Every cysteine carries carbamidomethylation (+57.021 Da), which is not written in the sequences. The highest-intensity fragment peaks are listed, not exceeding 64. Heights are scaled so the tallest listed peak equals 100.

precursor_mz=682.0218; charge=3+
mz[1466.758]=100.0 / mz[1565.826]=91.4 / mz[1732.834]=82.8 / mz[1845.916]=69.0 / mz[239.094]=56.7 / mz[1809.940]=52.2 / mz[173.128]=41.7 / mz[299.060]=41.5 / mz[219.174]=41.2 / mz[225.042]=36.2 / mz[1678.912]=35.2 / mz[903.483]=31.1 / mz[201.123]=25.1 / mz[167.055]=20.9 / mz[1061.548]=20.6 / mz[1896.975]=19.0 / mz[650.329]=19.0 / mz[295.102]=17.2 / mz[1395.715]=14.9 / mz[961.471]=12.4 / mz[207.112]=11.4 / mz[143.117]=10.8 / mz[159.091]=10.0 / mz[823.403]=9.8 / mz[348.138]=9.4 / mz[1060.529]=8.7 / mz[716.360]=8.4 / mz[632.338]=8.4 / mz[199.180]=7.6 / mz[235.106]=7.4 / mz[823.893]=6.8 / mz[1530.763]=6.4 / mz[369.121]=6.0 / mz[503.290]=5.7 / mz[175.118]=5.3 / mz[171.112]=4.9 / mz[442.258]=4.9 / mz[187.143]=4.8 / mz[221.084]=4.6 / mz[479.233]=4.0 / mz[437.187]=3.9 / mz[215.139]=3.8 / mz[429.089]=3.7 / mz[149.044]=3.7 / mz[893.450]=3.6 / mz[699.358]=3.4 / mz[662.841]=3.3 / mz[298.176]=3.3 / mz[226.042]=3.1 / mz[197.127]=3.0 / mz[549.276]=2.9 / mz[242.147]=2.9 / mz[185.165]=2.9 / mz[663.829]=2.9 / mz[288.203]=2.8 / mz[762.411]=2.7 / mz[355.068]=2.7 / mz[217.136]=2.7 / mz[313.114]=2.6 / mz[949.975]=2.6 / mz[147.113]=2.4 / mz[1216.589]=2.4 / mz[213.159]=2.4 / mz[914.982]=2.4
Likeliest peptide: no peptide assigned

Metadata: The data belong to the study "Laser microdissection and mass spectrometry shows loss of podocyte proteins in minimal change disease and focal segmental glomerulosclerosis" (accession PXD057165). Source species: Homo sapiens. Experimental condition: material: kidney glomeruli (laser-microdissected, FFPE biopsy); clinical group: membranous nephropathy. Digestion was done with trypsin. The data come from Q Exactive.